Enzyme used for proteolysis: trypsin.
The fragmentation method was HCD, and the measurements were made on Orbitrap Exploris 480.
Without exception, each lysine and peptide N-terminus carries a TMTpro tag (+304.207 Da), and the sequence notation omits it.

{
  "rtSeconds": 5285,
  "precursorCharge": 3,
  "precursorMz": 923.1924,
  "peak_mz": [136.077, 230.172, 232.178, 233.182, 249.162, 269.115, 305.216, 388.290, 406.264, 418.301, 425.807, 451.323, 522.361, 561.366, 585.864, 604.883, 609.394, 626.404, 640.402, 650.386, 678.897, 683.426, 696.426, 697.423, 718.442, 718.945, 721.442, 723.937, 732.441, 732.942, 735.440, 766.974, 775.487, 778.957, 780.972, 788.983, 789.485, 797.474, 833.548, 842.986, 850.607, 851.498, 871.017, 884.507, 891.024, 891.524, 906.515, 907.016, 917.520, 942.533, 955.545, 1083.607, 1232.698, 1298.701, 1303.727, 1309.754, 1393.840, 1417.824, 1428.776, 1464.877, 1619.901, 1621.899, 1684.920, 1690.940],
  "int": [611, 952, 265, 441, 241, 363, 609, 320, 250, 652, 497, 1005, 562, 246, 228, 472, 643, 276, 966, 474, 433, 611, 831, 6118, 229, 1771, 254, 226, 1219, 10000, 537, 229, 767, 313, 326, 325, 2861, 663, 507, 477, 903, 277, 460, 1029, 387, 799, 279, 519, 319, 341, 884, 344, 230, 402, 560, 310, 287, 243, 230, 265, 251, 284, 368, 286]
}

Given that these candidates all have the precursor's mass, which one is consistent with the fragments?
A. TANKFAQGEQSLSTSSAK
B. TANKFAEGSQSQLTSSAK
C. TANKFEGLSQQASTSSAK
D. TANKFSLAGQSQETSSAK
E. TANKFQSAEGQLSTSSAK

Option C. The b and y ions that match come to 9 for A, 7 for B, 18 for C, 8 for D and 9 for E.

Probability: 0.99
Fragment assignments:
- 305.216: intact tag
- 406.264: b(1)
- 451.323: y(1)
- 522.361: y(2)
- 585.864: b(5)^2
- 609.394: y(3)
- 650.386: b(6)^2
- 678.897: b(7)^2
- 696.426: y(4)
- 735.440: b(8)^2
- 778.957: b(9)^2
- 797.474: y(5)
- 842.986: b(10)^2
- 884.507: y(6)
- 907.016: b(11)^2
- 917.520: p-NH3^3
- 942.533: b(12)^2
- 955.545: y(7)
- 1083.607: y(8)
- 1298.701: y(10)